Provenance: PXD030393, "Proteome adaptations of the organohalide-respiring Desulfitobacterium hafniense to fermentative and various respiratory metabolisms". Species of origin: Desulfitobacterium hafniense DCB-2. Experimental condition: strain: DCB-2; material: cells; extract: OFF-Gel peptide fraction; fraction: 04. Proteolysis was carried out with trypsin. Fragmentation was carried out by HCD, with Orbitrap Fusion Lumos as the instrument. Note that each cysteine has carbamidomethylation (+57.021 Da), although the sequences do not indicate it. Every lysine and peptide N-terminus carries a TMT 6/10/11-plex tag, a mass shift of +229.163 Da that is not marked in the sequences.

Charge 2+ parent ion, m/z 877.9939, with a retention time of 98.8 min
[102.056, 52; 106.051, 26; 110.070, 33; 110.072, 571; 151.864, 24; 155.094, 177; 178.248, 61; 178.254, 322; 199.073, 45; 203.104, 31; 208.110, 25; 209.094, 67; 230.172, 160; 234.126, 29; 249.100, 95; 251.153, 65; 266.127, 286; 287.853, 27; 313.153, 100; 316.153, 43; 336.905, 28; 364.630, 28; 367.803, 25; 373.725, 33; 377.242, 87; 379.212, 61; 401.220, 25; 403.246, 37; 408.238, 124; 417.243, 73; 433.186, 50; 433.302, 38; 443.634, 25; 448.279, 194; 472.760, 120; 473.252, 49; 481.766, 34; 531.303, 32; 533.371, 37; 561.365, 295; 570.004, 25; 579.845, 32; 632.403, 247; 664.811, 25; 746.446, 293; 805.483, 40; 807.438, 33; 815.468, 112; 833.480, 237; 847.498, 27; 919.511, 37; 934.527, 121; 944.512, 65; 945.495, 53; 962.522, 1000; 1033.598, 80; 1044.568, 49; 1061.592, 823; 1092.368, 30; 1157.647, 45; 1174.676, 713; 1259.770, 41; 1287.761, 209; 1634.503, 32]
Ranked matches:
1) FALANSEVLIHQPS	99%
Precursor error: +9.5 ppm; Backbone bonds with an ion: 12 of 13; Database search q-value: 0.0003; Species: Desulfitobacterium hafniense; Precursor neutral mass: 1753.973 Da; Residues the ladder does not order: H11-Q12
Peak annotations: b7 962.522, b8 1061.592, b9 1174.676, immonium H 110.072, b3 561.365, b5 746.446, int(HQ) 266.127, b4 632.403, b6 833.480, b10 1287.761, b2 448.279, intact tag 230.172, a7 934.527, b6-H2O 815.468, y3-H2O 313.153, b1 377.242, a8 1033.598, int(IH) 251.153, b7-H2O 944.512, int(IHQ) 379.212, b7-NH3 945.495, immonium E 102.056, b8-NH3 1044.568, b9-NH3 1157.647, int(SEV) 316.153, a10 1259.770, a6 805.483, a3 533.371, y2 203.104, y1 106.051